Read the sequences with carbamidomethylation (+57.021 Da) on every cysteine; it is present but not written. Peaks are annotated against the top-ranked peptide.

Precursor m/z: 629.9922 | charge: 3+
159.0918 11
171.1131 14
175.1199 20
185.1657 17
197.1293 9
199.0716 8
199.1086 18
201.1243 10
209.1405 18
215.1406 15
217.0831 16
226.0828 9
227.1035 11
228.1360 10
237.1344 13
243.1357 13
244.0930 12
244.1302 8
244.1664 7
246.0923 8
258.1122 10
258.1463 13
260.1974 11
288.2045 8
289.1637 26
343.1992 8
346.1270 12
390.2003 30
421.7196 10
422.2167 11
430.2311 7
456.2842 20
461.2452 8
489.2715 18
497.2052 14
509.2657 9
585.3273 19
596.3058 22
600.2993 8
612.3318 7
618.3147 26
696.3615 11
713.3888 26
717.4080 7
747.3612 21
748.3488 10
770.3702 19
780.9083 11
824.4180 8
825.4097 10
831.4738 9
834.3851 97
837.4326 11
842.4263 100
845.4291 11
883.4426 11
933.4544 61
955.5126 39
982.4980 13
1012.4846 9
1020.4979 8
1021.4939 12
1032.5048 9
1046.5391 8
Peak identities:
ion	m/z
y3	390.20
y4	489.27
y5	618.31
y6	747.36
y7	834.39
y8	933.45
y9	1046.54
b2	244.13
b3	343.20
b4	456.28
b5	585.33
b6	713.39
b7	842.43
b7++	421.72
b8	955.51
y2-H2O	258.15
y5-H2O	600.30
b2-NH3	227.10
b6-NH3	696.36
b7-H2O	824.42
b7-NH3	825.41
internal SE-H2O	199.07
internal IE-CO	215.14
internal SE	217.08
internal NE-H2O	226.08
internal IE	243.14
internal NE	244.09
internal EQ	258.11
internal SEE	346.13
Suggested sequence: KDVIEQEIVSEEVNEK
Confidence: very strong
Lower-ranked matches: nothing close
Share of listed intensity explained: 61%
Bonds covered: 12 of 15
Residues the ladder does not order: K1-D2, N14-K16

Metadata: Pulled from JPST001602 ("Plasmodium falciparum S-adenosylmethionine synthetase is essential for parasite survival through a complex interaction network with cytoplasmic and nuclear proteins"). Sample conditions: organism: Plasmodium falciparum; strain: NF54; extract: streptavidin pull-down of biotinylated proteins; method: nanoLC-MS/MS Orbitrap Exploris 480 DDA positive mode. Proteolysis: trypsin. Peptides were fragmented with HCD.